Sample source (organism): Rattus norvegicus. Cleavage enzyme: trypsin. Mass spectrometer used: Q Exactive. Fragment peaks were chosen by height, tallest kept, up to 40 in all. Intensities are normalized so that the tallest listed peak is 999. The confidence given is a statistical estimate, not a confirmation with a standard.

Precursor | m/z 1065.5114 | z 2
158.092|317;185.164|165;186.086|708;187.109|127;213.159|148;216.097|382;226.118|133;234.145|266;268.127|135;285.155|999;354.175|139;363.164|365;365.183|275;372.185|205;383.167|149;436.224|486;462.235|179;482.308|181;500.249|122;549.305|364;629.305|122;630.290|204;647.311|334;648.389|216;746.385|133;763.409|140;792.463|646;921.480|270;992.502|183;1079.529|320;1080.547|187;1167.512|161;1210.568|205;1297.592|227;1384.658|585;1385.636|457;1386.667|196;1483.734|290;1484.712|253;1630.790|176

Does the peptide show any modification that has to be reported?
No, nothing to report.

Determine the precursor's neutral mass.
Computed: 2129.008 Da. Method: (m/z − 1.00728) × 2.

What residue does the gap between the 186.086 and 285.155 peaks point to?
The gap equals 99.069 and corresponds to valine (V), which has a residue mass of 99.068.

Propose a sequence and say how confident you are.
- NAVSQFVSSMSASADVLAMSK	99%

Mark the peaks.
234.145 is y(2) | 365.183 is y(3) | 436.224 is y(4) | 549.305 is y(5) | 763.409 is y(7) | 921.480 is y(9) | 992.502 is y(10) | 1079.529 is y(11) | 1210.568 is y(12) | 1297.592 is y(13) | 1384.658 is y(14) | 1483.734 is y(15) | 1630.790 is y(16) | 186.086 is b(2) | 285.155 is b(3) | 372.185 is b(4) | 500.249 is b(5) | 647.311 is b(6) | 746.385 is b(7) | 268.127 is b(3)-NH3 | 354.175 is b(4)-H2O | 629.305 is b(6)-H2O | 630.290 is b(6)-NH3 | 158.092 is a(2) | 185.164 is VL-CO internal | 187.109 is VS internal | 213.159 is VL internal | 216.097 is SQ internal | 363.164 is SQF internal | 462.235 is VSQF internal

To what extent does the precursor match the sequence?
The error is -2.4 ppm relative to the theoretical m/z of 1065.5139.

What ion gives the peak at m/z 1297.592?
Peak at m/z 1297.592, assigned y(13): the last 13 residues (SMSASADVLAMSK), charge 1+.

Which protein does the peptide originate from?
Cytochrome b-c1 complex subunit Rieske, mitochondrial (Uqcrfs1, P20788), residues 131 to 151.

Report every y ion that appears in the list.
y2, y3, y4, y5, y7, y9, y10, y11, y12, y13, y14, y15 and y16.